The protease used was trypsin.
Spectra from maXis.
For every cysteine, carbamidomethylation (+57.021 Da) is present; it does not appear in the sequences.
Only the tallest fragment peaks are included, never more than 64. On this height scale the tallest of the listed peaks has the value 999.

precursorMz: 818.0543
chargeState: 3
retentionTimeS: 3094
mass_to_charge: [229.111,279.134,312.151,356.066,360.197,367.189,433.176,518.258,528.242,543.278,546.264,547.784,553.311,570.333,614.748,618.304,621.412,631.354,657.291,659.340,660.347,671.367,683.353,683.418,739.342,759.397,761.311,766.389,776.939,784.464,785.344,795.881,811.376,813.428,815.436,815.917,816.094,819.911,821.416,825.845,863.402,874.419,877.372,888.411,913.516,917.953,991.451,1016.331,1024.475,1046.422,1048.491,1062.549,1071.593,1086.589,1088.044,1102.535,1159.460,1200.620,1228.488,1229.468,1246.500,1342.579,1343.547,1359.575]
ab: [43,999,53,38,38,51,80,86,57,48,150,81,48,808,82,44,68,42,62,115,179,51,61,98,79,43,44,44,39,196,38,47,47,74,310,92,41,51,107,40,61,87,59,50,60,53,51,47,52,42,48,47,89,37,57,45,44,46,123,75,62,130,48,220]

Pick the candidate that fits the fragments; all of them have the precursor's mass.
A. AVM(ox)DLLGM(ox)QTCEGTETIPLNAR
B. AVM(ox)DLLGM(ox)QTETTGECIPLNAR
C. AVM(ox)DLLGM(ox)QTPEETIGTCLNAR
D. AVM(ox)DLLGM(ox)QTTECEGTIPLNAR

Candidate A, AVM(ox)DLLGM(ox)QTCEGTETIPLNAR.

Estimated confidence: almost certain
Assignments:
m/z 570.333: y5
m/z 784.464: y7
m/z 546.264: b5
m/z 659.340: b6
m/z 683.418: y6
m/z 1071.593: y10
m/z 433.176: b4
m/z 863.402: b8
m/z 913.516: y8
m/z 528.242: b5-H2O
m/z 991.451: b9
m/z 888.411: y16-H2O 2+
m/z 553.311: y5-NH3
m/z 1200.620: y11
m/z 360.197: y3